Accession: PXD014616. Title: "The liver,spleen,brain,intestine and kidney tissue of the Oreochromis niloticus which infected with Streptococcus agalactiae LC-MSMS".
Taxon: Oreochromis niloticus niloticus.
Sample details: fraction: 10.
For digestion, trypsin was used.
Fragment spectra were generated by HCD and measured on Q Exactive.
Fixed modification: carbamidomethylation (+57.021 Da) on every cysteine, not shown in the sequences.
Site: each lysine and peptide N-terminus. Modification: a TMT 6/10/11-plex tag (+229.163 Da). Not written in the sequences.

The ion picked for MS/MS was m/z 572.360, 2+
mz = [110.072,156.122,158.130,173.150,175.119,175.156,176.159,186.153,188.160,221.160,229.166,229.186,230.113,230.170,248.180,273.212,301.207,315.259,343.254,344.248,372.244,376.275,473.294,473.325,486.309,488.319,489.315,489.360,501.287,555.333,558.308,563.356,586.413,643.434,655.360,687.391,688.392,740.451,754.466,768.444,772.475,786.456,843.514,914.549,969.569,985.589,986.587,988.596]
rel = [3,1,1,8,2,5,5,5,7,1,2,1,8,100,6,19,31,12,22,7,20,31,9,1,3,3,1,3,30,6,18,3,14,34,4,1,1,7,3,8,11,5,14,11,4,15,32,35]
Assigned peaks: 376.28: y1, 489.36: y2, 586.41: y3, 643.43: y4, 772.48: y5, 843.51: y6, 301.21: b1, 372.24: b2, 501.29: b3, 558.31: b4, 655.36: b5, 768.44: b6, 754.47: y5-H2O, 273.21: a1, 344.25: a2, 473.29: a3, 740.45: a6, 563.36: p-H2O^2, 230.17: tag ion
Proposed sequence: AAEGPLK [firm]
PTMs: only the fixed ones
Monoisotopic mass: 1142.7065 Da
Explained intensity: 64%
Backbone bonds with an ion: 6 of 6
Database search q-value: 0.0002
Neutral mass: 1142.705 Da
Residues the ladder does not order: none